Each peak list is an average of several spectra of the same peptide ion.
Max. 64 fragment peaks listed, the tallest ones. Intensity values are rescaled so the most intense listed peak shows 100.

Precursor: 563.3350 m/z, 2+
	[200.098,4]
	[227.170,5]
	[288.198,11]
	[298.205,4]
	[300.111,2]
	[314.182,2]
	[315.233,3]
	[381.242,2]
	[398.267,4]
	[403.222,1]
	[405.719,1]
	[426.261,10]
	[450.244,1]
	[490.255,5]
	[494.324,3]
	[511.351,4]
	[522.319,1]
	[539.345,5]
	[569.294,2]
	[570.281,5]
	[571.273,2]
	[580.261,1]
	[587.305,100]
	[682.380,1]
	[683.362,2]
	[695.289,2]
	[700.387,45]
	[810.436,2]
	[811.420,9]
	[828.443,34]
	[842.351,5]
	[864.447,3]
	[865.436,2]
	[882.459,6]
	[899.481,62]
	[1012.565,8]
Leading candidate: LLAQLPSDLR, probability 99%
Chemical formula: C50H88N14O15
Share of listed intensity explained: 93%
Backbone bonds with an ion: 8 of 9
Residues the ladder does not order: L9-R10
Fragment assignments: 288.198 y2+; 403.222 y3+; 490.255 y4+; 587.305 y5+; 700.387 y6+; 828.443 y7+; 899.481 y8+; 450.244 y8++; 1012.565 y9+; 227.170 b2+; 298.205 b3+; 426.261 b4+; 539.345 b5+; 569.294 y5-H2O+; 570.281 y5-NH3+; 682.380 y6-H2O+; 683.362 y6-NH3+; 810.436 y7-H2O+; 811.420 y7-NH3+; 405.719 y7-H2O++; 882.459 y8-NH3+; 522.319 b5-NH3+; 398.267 a4+; 511.351 a5+; 200.098 int. AQ; 300.111 int. PSD

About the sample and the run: Sample species: Zea mays. Frag. method: CID.